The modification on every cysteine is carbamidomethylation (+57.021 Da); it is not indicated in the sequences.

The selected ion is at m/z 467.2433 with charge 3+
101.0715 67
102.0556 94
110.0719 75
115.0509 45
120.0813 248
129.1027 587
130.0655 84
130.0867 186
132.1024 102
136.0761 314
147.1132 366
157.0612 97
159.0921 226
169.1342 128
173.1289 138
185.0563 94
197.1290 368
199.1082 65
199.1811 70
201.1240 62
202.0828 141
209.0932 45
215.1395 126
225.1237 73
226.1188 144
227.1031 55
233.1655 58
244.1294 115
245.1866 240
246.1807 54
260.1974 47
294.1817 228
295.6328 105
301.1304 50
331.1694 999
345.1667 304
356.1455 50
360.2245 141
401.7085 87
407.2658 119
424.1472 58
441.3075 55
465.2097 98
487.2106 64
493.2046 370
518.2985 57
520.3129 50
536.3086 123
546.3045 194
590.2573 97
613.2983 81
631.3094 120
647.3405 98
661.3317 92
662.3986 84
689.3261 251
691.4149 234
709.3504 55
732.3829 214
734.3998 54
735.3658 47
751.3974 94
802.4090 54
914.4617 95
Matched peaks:
y1 +K 147.1132
y2 +F 294.1817
y3 +L 407.2658
y4 +E 536.3086
y6 +SQ 751.3974
y7 +Y 914.4617
y1-H2O 129.1027
y1-NH3 130.0867
y4-H2O 518.2985
y5-NH3 647.3405
b2-H2O 225.1237
b5-H2O 631.3094
a1 102.0556
a2 215.1395
immonium Q 101.0715
immonium F 120.0813
immonium Y 136.0761
Peptide call: ELDKYSQELFK
Confidence in the match: 0.99
Close rivals: none close
Monoisotopic mass: 1398.7031 Da | From protein: Cdc42-interacting protein 4 homolog (LOC116298273, A0A6P8IB18) | Location: 386-396 | Precursor neutral mass: 1398.708 Da

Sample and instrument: Organism of origin: Actinia fragacea. Sample details: extract: SDT buffer protein extract, trypsin digest. The protease here was trypsin. Fragment spectra were generated by HCD and measured on Q Exactive HF.